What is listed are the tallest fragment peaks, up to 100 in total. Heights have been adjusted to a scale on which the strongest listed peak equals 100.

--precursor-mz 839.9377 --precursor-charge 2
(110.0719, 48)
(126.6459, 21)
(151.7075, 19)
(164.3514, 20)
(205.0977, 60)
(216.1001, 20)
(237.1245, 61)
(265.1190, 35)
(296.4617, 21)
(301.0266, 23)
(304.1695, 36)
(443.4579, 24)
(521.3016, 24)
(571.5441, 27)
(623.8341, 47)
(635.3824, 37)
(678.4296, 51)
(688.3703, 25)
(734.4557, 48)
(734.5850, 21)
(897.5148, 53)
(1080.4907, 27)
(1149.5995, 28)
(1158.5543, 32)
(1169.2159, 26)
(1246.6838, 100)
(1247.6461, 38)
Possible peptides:
1. GFVEPDHYVVVGAQR[+6.0201] (almost certain)
Modified residues: a heavy SILAC label on R15
Elemental formula: C70[13C]6H113N21O22
Monoisotopic mass: 1677.8570 Da
Precursor error: +2.3 ppm
Cleavages seen: 7 of 14
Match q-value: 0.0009
Taxon: Homo sapiens
Neutral mass: 1677.861 Da
Order taken from the database: G1-F2, D6-H7, V10-R15
Fragment assignments: 110.0719: imm(H), 205.0977: b2, 304.1695: b3, 623.8341: y11(2+), 635.3824: y6, 688.3703: y12(2+), 734.4557: y7, 897.5148: y8, 1149.5995: y10, 1246.6838: y11

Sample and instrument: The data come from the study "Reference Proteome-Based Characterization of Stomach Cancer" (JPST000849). The sample originates from Homo sapiens. Conditions of this sample: strain: SNU-16; material: cells; health: stomach cancer; fraction: fraction 6. The protein sample was treated with trypsin for digestion. Instrument = Q Exactive; fragmentation = HCD.